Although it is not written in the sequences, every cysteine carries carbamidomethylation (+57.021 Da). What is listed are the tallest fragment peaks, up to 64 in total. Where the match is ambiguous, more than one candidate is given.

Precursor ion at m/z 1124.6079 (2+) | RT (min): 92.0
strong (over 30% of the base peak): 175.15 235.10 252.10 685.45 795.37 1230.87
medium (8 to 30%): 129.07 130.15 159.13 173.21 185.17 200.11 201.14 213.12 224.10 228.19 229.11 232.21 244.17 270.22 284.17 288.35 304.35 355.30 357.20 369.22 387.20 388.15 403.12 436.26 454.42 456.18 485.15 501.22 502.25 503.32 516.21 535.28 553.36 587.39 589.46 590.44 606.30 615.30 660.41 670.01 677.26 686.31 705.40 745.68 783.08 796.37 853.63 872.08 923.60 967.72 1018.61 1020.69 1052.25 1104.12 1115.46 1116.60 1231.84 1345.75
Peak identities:
mz,ion
175.15,y1 +R
685.45,y7
1020.69,y10 +GYD
1230.87,y12 +PL
1345.75,y13 +D
252.10,b2 +NH
436.26,b4 +PS
535.28,b5 +V
606.30,b6 +A
705.40,b7 +V
1018.61,b10 +VVD
235.10,b2-NH3
224.10,a2
686.31,y7+i
1231.84,y12+i
Call: NHPSVAVVVDPLGYDGVLAAVR, 99%
Mods: none; Monoisotopic mass: 2247.2012 Da; Bond coverage: 10 of 21; Species: Mycolicibacterium smegmatis

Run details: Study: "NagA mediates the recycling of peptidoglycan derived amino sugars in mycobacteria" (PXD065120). Material from Mycolicibacterium smegmatis was analysed. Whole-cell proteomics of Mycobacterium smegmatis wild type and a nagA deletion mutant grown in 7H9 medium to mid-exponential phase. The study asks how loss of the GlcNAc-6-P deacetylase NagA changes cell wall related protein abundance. The sample: material: whole cells; medium: Middlebrook 7H9; time: mid-exponential phase (OD600 0.8); genotype: wild type. Peptides were generated by digestion with trypsin. Acquired on Orbitrap Fusion. Low-resolution MS/MS; allow 0.5 m/z on fragment masses.